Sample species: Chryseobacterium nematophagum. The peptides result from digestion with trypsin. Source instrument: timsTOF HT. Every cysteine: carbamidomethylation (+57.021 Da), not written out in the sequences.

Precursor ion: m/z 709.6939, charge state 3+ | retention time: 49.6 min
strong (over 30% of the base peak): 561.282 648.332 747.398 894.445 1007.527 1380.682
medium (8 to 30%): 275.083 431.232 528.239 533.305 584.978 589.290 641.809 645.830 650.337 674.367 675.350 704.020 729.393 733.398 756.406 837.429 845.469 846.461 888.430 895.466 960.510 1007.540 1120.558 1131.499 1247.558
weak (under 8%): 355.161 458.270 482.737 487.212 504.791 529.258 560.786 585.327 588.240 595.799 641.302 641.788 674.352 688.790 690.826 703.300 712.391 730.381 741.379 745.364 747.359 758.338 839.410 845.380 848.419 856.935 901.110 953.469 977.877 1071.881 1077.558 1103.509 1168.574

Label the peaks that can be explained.
533.305: y5
648.332: y6 +D
747.398: y7 +V
846.461: y8 +V
960.510: y9 +N
1120.558: y10 +C
645.830: y12++ +GI
561.282: b5
674.367: b6 +I
837.429: b7 +Y
894.445: b8 +G
1007.527: b9 +I
641.302: b11++ +CN
1380.682: b12 +V
729.393: y7-H2O
730.381: y7-NH3
1103.509: y10-NH3
848.419: y15-H2O++
704.020: precursor-NH3+++
275.083: internal CN

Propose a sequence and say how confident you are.
ERGAFIYGICNVVDSSIAR (0.99)